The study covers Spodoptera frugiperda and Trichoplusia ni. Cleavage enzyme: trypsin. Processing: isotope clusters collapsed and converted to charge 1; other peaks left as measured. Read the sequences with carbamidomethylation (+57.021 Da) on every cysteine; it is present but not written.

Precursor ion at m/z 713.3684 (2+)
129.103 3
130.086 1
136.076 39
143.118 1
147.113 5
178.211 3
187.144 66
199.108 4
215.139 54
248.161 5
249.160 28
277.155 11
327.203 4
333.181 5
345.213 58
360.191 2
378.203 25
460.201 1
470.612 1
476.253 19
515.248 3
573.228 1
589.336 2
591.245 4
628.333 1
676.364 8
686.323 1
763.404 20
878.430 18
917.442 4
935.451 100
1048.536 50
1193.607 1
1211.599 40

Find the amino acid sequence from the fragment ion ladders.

The precursor ion at m/z 713.3684 carries charge 2+, so its neutral mass is 1424.722 Da.

The y-ion series, read from the C-terminus, with a start of 19.018 (water plus a proton):
y1 147.113: +128.095 = K
y2 248.161: +101.048 = T
y3 345.213: +97.052 = P
y4 476.253: +131.040 = M
y5 589.336: +113.083 = L/I
y6 676.364: +87.028 = S
y7 763.404: +87.040 = S
y8 878.430: +115.026 = a mass that would fit D
y9 935.451: +57.021 = G
y10 1048.536: +113.085 = L/I
y11 1211.599: +163.063 = Y
End of the y ladder to MH+: 214.13 = a gap that fits L/I + T (order open)

b series read N-terminus first; origin at a proton (1.007):
b2 215.139: +214.132 = a gap that fits L/I + T (order open)
b3 378.203: +163.064 = Y

Result: [214.132 Da]YLG[115.026 Da]SSLMPTK, incomplete where a mass is shown. Each L may be isoleucine.

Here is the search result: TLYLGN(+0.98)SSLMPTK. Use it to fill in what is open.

TL weighs 214.132, for the gap of 214.132.
N(+0.98) weighs 115.027, for the gap of 115.026.
Total: 1424.722 Da calculated, 1424.722 Da from the precursor.

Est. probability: 99%
Assigned peaks: 147.113 y1+; 248.161 y2+; 345.213 y3+; 476.253 y4+; 589.336 y5+; 676.364 y6+; 763.404 y7+; 878.430 y8+; 935.451 y9+; 1048.536 y10+; 1211.599 y11+; 215.139 b2+; 378.203 b3+; 129.103 y1-H2O+; 130.086 y1-NH3+; 327.203 y3-H2O+; 917.442 y9-H2O+; 360.191 b3-H2O+; 187.144 a2+; 199.108 internal PT; 249.160 internal LY-CO; 277.155 internal LY; 136.076 imm. Y